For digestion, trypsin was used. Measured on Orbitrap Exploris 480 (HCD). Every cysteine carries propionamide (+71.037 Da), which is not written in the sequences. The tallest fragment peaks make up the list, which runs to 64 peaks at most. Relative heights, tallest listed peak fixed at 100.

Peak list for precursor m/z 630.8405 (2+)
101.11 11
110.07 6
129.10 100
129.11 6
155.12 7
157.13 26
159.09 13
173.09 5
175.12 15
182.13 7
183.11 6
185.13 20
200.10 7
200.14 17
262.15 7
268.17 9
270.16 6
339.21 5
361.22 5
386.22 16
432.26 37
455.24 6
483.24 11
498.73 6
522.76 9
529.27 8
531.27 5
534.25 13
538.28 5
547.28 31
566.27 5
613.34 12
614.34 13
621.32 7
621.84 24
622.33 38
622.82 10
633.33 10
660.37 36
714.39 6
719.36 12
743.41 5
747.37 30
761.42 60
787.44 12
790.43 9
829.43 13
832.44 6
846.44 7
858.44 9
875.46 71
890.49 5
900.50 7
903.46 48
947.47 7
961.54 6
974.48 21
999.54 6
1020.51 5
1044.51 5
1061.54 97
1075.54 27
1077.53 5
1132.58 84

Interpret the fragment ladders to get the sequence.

Converting the precursor at m/z 630.8405 (2+) to neutral mass gives 1259.666 Da.

In the y series, reading runs from the C-terminus and begins at water plus a proton (19.018):
y1 175.12: +156.10 = R
y2 262.15: +87.03 = S
y3 361.22: +99.07 = V
y4 432.26: +71.04 = A
y5 547.28: +115.02 = D
y6 660.37: +113.09 = L/I
y7 761.42: +101.05 = T
y8 875.46: +114.04 = N
y9 1061.54: +186.08 = W
y10 1132.58: +71.04 = A
The last y ion falls 128.09 short of MH+, which corresponds to K

For the b series, read from the N-terminus and start from a proton (1.007):
b2 200.14: +199.13 = a gap (could be A + K, in either order)
b3 386.22: +186.08 = W
b? 714.39: +328.17 = residues not identified by this step
b? 829.43: +115.04 = D
b? 999.54: +170.11 = a gap (could be A + V, or G + L/I, in either order)
From the final b ion to the whole peptide (MH+ minus water): 243.12 = a gap (could be D + K, or R + S, in either order)

KAWNTLDAVSR is the matched peptide, and its calculated mass is 1259.662 Da. The masses do not tell L from I, so that choice is not read from the ladders.

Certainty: 0.99
Ions assigned: y9 = 1061.54 | y10 = 1132.58 | y8 = 875.46 | y7 = 761.42 | parent-NH3++ = 622.33 | y4 = 432.26 | y6 = 660.37 | y5 = 547.28 | parent-H2O++ = 621.84 | b2 = 200.14 | b3 = 386.22 | y1 = 175.12 | immonium W = 159.09 | b7 = 829.43 | a1 = 101.11 | b4-NH3 = 483.24 | y8-NH3 = 858.44 | y9-NH3++ = 522.76 | y5-H2O = 529.27 | y2 = 262.15 | b2-H2O = 182.13 | b2-NH3 = 183.11 | b6 = 714.39 | b9 = 999.54 | immonium R = 129.11 | y3 = 361.22 | y7-H2O = 743.41 | y9++ = 531.27 | y9-NH3 = 1044.51